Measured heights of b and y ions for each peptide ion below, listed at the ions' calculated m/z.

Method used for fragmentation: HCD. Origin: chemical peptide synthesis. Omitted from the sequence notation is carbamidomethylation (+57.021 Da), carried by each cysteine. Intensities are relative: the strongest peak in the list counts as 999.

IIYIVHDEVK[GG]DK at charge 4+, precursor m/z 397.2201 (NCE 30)
147.113|210 y1+
227.175|120 b2+
262.140|210 y2+
390.239|60 b3+
492.741|999 y7++
504.278|230 y3+
541.798|20 b9++
542.275|460 y8++
598.817|240 y9++
603.346|110 y4+
680.349|220 y10++
732.389|90 y5+
847.416|410 y6+
984.474|190 y7+
1083.543|50 y8+

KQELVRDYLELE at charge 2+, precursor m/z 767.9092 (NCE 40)
148.060|999 y1+
257.161|266 b2+
261.145|666 y2+
386.203|111 b3+
390.187|67 y3+
435.246|355 b7++
499.287|67 b4+
503.271|133 y4+
516.777|222 b8++
573.319|200 b9++
598.356|89 b5+
637.841|155 b10++
754.457|111 b6+
869.484|333 b7+
937.463|155 y7+
1032.547|200 b8+
1036.531|200 y8+
1145.631|178 b9+
1149.615|289 y9+
1274.674|444 b10+
1278.658|444 y10+
1406.716|178 y11+

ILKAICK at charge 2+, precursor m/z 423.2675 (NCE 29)
147.113|100 y1+
227.175|180 b2+
307.143|420 y2+
310.183|360 y5++
355.270|10 b3+
366.725|320 y6++
420.228|170 y3+
426.307|80 b4+
491.265|619 y4+
539.392|20 b5+
619.360|999 y5+
732.444|330 y6+

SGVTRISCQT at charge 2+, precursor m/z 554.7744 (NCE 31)
120.066|699 y1+
145.061|240 b2+
244.129|390 b3+
248.124|320 y2+
345.177|130 b4+
351.201|70 b7++
408.155|160 y3+
431.216|170 b8++
495.187|50 y4+
495.245|220 b9++
501.278|539 b5+
608.271|70 y5+
614.362|729 b6+
701.394|969 b7+
764.372|180 y6+
861.425|999 b8+
865.420|639 y7+
964.488|90 y8+
989.483|370 b9+

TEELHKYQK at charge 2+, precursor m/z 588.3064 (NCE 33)
147.113|909 y1+
231.098|999 b2+
275.171|230 y2+
360.140|559 b3+
408.740|130 y6++
438.235|460 y3+
473.261|300 y7++
537.783|330 y8++
566.330|529 y4+
610.283|230 b5+
703.389|739 y5+
738.378|240 b6+
816.473|270 y6+
901.441|150 b7+
945.515|539 y7+
1029.500|260 b8+